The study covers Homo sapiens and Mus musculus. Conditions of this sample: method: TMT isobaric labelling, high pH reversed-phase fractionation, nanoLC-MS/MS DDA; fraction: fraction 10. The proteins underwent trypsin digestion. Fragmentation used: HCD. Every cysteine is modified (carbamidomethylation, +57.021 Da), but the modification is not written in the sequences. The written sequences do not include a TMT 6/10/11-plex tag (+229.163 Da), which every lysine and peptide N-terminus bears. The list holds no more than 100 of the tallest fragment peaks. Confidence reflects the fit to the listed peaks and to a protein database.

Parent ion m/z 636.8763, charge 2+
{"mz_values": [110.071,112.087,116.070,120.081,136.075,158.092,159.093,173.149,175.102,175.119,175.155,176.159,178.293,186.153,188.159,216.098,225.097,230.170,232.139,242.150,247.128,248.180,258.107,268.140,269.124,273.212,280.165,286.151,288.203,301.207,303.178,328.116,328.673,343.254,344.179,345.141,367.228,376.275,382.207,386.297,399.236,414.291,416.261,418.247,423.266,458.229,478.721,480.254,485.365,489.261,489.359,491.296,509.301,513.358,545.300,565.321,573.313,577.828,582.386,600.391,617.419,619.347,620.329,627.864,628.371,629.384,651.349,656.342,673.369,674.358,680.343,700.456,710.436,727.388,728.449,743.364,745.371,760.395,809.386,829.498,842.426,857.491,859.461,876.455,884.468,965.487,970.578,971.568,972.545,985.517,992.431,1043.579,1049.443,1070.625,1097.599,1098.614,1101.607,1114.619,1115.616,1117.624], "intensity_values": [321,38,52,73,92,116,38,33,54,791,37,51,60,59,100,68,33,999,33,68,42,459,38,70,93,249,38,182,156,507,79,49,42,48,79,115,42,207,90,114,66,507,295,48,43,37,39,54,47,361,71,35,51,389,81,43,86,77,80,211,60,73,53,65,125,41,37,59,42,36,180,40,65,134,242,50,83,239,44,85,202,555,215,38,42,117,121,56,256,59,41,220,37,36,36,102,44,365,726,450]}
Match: ALVSQELQR (prob. 99%)
Mods: only the fixed ones
Monoisotopic mass: 1271.7400 Da
Matched intensity: 50%
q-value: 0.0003
Observed mass: 1271.738 Da
What each peak is:
175.119 → y1
303.178 → y2
416.261 → y3
545.300 → y4
760.395 → y6
859.461 → y7
972.545 → y8
301.207 → b1
414.291 → b2
513.358 → b3
600.391 → b4
728.449 → b5
857.491 → b6
970.578 → b7
158.092 → y1-NH3
286.151 → y2-NH3
399.236 → y3-NH3
656.342 → y5-NH3
328.673 → y5-NH3^2+
743.364 → y6-NH3
582.386 → b4-H2O
710.436 → b5-H2O
273.212 → a1
386.297 → a2
485.365 → a3
700.456 → a5
829.498 → a6
216.098 → internal SQ
242.150 → internal LQ
258.107 → internal QE
345.141 → internal SQE
112.087 → immonium R-NH3
230.170 → whole tag